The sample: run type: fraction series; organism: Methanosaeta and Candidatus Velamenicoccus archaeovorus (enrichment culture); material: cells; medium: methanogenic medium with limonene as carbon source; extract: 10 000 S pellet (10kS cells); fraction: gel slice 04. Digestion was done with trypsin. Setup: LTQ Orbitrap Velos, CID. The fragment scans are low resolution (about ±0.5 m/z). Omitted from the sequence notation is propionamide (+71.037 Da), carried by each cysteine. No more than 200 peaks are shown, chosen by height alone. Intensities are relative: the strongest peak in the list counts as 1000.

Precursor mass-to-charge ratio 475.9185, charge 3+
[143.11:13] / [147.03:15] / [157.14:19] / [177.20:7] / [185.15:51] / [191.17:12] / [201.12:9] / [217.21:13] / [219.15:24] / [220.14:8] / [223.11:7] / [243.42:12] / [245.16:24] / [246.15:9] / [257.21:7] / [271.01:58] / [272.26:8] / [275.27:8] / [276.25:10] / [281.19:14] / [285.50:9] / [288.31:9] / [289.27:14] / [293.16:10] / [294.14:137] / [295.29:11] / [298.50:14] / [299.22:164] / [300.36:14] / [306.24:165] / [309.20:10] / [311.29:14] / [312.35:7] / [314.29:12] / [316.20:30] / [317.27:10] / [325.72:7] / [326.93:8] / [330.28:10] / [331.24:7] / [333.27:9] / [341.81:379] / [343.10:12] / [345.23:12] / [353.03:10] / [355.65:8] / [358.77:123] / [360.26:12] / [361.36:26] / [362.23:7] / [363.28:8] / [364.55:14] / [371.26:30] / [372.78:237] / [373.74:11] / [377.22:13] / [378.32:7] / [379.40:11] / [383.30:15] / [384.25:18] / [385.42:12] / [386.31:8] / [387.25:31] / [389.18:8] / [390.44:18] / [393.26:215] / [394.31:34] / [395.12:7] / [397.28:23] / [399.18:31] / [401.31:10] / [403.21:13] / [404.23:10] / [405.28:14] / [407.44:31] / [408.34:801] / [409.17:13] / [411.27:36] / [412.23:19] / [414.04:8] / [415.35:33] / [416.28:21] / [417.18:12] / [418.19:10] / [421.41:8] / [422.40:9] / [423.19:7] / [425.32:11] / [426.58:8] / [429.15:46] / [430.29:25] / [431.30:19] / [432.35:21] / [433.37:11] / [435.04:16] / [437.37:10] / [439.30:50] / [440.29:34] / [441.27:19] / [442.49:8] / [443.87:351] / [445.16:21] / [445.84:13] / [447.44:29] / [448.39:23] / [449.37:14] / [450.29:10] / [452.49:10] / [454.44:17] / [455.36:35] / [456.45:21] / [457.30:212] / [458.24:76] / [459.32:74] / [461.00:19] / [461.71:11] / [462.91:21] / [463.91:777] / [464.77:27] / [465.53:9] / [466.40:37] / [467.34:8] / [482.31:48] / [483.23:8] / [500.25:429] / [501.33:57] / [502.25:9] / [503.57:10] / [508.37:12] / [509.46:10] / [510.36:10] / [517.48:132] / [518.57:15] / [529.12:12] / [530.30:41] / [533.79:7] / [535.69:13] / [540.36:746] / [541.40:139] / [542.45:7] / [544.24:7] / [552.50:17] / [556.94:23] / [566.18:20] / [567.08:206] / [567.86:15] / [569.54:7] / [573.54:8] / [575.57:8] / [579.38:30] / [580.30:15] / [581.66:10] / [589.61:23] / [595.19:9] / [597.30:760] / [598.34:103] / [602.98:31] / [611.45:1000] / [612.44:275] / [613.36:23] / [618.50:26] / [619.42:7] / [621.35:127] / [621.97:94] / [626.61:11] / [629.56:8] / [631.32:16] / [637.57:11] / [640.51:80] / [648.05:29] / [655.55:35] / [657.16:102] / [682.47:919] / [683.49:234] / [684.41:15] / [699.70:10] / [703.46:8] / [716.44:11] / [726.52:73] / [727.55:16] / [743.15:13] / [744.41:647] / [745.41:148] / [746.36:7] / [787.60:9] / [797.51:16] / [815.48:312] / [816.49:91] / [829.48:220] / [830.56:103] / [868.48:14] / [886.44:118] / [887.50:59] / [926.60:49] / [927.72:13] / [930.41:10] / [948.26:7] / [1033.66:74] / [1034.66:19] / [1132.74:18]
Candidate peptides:
1. LAEDAPFAAFVFK (secure, 99%)
PTMs: none
Monoisotopic mass: 1424.7340 Da
Precursor mass error: -0.2 ppm
Bond coverage: 12 of 12
Stretches of unproven order: none
Peak identities: 185.15: b2, 294.14: y2, 299.22: b6++, 306.24: y5++, 341.81: y6++, 372.78: b7++, 393.26: y3, 394.31: y3 M+1, 408.34: b8++, 411.27: b4-H2O, 415.35: y7++, 429.15: b4, 443.87: b9++, 463.91: y8++, 482.31: b5-H2O, 483.23: b5-H2O M+1, 500.25: b5, 501.33: b5 M+1, 517.48: b10++, 540.36: y4, 541.40: y4 M+1, 556.94: y10++, 567.08: b11++, 597.30: b6, 598.34: b6 M+1, 611.45: y5, 612.44: y5 M+1, 621.35: y11++, 640.51: b12++, 657.16: y12++, 682.47: y6, 683.49: y6 M+1, 744.41: b7, 745.41: b7 M+1, 815.48: b8, 816.49: b8 M+1, 829.48: y7, 830.56: y7 M+1, 886.44: b9, 887.50: b9 M+1, 926.60: y8, 927.72: y8 M+1, 1033.66: b10, 1034.66: b10 M+1